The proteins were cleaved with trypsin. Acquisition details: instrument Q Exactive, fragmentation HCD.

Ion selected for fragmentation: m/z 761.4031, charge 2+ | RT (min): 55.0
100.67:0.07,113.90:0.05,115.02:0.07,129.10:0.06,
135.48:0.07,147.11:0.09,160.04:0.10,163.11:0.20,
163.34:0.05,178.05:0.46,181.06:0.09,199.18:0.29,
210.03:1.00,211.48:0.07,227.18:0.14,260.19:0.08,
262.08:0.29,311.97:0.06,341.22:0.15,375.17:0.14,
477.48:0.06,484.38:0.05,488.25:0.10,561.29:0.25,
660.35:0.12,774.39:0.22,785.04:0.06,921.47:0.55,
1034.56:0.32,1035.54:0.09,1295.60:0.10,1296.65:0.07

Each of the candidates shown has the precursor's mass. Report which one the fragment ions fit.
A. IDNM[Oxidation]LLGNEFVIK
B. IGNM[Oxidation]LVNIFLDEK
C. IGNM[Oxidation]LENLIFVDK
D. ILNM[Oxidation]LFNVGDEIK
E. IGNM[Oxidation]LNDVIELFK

D - ILNM[Oxidation]LFNVGDEIK. How many b and y ions match? 2 for A, 1 for B, 1 for C, 10 for D and 1 for E.

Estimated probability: 99%
Peaks accounted for:
* 147.11 = y1+
* 260.19 = y2+
* 561.29 = y5+
* 660.35 = y6+
* 774.39 = y7+
* 921.47 = y8+
* 1034.56 = y9+
* 227.18 = b2+
* 341.22 = b3+
* 488.25 = b4+
* 129.10 = y1-H2O+
* 199.18 = a2+
* 262.08 = NM[Oxidation] internal
* 375.17 = LNM[Oxidation] internal